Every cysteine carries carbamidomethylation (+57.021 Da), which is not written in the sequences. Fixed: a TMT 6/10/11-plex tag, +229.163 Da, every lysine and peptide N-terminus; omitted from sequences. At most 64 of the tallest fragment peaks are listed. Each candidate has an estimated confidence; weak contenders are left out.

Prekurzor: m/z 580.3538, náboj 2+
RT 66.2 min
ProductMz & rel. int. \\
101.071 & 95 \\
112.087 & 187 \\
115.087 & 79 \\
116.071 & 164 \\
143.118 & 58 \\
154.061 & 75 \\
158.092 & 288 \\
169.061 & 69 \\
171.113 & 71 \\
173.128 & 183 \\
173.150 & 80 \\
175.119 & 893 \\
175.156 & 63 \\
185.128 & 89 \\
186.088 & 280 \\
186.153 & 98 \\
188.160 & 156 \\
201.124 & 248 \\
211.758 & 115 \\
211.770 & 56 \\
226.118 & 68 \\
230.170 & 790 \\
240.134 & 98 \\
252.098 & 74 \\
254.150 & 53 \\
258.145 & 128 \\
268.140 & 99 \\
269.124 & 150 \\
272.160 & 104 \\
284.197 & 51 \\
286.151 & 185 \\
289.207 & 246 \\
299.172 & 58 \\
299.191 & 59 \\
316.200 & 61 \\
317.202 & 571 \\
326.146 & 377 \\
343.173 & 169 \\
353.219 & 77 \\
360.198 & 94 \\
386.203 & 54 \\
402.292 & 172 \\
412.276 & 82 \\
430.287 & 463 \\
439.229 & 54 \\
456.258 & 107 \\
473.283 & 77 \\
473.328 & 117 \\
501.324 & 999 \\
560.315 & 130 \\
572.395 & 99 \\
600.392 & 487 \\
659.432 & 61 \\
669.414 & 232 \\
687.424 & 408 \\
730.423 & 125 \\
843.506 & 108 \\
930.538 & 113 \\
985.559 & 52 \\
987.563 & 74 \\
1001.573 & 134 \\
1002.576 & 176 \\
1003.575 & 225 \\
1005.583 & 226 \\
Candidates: {"SIAVSVAQR": "45%", "ISAVSLANR": "25%"}
Measured neutral mass: 1158.693 Da
Peaks accounted for for the leading candidate: 101.07 -> imm(Q), 112.09 -> imm(R-NH3), 143.12 -> int AV-CO, 158.09 -> y1-NH3, 171.11 -> int AV, 175.12 -> y1, 185.13 -> int IA, 230.17 -> cleaved tag, 240.13 -> int AVS-H2O, 258.15 -> int AVS, 284.20 -> int IAV, 286.15 -> y2-NH3, 289.21 -> a1, 299.17 -> int VAQ, 317.20 -> b1, 386.20 -> int SVAQ, 402.29 -> a2, 412.28 -> b2-H2O, 430.29 -> b2, 456.26 -> y4-NH3, 473.28 -> y4, 473.33 -> a3, 501.32 -> b3, 560.32 -> y5, 572.40 -> a4, 600.39 -> b4, 659.43 -> a5, 669.41 -> b5-H2O, 687.42 -> b5, 730.42 -> y7, 843.51 -> y8

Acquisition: Derived from Homo sapiens. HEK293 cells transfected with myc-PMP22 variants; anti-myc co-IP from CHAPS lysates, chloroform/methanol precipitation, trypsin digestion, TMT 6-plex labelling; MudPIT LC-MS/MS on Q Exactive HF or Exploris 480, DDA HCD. Sample conditions: strain: HEK293; material: cell lysate; treatment: anti-myc co-immunoprecipitation (PMP22 bait); extract: anti-myc immunoprecipitate; method: TMT 6-plex, MudPIT LC-MS/MS. Proteins were digested with trypsin. The experiment used HCD for fragmentation.